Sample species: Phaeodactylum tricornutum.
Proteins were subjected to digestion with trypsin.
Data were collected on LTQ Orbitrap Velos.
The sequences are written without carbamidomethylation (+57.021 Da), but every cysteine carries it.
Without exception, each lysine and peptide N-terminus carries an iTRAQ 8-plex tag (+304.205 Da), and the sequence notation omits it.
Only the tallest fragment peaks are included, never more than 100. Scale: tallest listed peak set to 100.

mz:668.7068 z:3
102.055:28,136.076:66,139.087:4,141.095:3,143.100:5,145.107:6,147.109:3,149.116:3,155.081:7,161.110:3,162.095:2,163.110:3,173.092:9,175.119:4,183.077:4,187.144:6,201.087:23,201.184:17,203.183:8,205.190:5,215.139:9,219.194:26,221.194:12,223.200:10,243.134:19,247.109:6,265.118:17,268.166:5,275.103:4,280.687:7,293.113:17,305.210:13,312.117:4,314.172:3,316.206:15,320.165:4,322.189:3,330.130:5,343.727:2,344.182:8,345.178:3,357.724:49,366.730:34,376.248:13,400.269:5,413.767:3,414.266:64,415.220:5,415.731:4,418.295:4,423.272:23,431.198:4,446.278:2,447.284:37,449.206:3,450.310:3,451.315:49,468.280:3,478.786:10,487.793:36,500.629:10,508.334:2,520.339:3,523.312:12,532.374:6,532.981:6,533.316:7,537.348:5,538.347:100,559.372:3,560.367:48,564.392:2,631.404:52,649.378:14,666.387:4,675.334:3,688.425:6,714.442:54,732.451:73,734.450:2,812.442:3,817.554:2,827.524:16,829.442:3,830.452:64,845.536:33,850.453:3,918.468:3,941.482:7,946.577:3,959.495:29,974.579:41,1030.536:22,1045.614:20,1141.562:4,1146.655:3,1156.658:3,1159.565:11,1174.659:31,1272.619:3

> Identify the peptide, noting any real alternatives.
AAIATLEAEYESK
Match probability: 0.99

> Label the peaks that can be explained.
102.055 → imm. E
136.076 → imm. Y
155.081 → int AT-18
173.092 → int AT
183.077 → int EA-18
187.144 → int TL-28
201.087 → int EA
215.139 → int TL
243.134 → int LE
265.118 → int EY-28
275.103 → int EY-18
293.113 → int EY
305.210 → tag ion
312.117 → int EAE-18
314.172 → int LEA
330.130 → int EAE
344.182 → int TLE
376.248 → b1
415.220 → int ATLE
415.731 → y4^2
447.284 → b2
451.315 → y1
520.339 → y2-18
532.374 → a3
538.347 → y2
560.367 → b3
631.404 → b4
649.378 → y3-18
714.442 → b5-18
732.451 → b5
812.442 → y4-18
827.524 → b6-18
830.452 → y4
845.536 → b6
941.482 → y5-18
946.577 → a7
959.495 → y5
974.579 → b7
1030.536 → y6
1045.614 → b8
1141.562 → y7-18
1146.655 → a9
1159.565 → y7
1174.659 → b9